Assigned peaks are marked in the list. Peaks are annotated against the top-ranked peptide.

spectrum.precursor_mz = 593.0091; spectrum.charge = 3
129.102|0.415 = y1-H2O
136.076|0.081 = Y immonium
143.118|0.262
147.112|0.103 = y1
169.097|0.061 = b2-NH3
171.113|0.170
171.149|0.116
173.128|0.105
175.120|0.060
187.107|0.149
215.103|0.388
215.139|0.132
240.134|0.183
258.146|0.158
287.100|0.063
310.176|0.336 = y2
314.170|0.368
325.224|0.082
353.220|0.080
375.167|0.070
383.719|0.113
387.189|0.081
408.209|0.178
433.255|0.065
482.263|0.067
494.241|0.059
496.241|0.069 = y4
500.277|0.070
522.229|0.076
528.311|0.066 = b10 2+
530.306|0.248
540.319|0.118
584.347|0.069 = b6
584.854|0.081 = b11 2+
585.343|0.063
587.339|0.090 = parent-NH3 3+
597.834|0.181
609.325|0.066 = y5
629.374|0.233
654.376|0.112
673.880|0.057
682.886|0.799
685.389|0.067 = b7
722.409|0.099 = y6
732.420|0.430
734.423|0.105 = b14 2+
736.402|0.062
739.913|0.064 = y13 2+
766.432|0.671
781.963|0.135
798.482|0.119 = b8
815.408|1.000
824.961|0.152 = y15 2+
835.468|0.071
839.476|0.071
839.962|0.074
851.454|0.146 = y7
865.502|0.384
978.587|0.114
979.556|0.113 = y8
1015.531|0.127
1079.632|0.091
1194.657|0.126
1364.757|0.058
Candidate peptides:
1) KGIGIDTLKELIADYK (prob. 99%)
Modified residues: none | Chemical formula: C81H137N19O25 | Theoretical neutral mass: 1776.0033 Da | Cleavages seen: 11 of 15 | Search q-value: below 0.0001 | From protein: Ferrous iron transport protein B (Celly_1633, F0RAB3) | Position in protein: 154-169 | Organism: Cellulophaga lytica | Measured neutral mass: 1776.005 Da | Order not fixed by the main ion series: G2-I3, G4-D6, A13-D14

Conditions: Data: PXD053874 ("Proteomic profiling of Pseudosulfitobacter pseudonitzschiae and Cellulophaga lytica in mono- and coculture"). Species in the dataset: Cellulophaga lytica and Pseudosulfitobacter pseudonitzschiae. Sample conditions: material: cells from agar colonies; medium: RMAR agar (1.2% agar). Proteins were subjected to digestion with trypsin. MS instrument: Orbitrap Exploris 480 | fragmentation: HCD.